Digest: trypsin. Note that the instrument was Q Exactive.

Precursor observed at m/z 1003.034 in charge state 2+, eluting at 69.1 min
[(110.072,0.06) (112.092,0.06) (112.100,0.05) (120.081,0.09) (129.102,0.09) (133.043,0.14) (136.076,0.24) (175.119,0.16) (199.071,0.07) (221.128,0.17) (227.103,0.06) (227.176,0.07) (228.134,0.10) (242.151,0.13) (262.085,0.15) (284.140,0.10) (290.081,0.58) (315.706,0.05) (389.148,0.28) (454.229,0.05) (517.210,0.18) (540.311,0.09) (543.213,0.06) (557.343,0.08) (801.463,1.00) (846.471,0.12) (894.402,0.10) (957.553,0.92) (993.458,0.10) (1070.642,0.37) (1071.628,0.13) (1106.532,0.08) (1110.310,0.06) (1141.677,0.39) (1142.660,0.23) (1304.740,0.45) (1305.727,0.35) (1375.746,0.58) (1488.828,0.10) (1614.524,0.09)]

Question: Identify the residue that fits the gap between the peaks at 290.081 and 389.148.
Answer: gap=99.067; residue=valine (V); residue mass=99.068

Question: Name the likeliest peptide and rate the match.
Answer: C(+57.02)EVQLAYAIGVPFPVSVR
How sure: confident, 99%

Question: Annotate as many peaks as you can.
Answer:
120.081,immonium F
133.043,a1
136.076,immonium Y
175.119,y1
228.134,int VQ
242.151,int QL
262.085,a2
290.081,b2
389.148,b3
517.210,b4
540.311,y5-NH3
557.343,y5
801.463,y7
957.553,y9
1070.642,y10
1141.677,y11
1304.740,y12

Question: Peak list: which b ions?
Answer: b2, b3 and b4.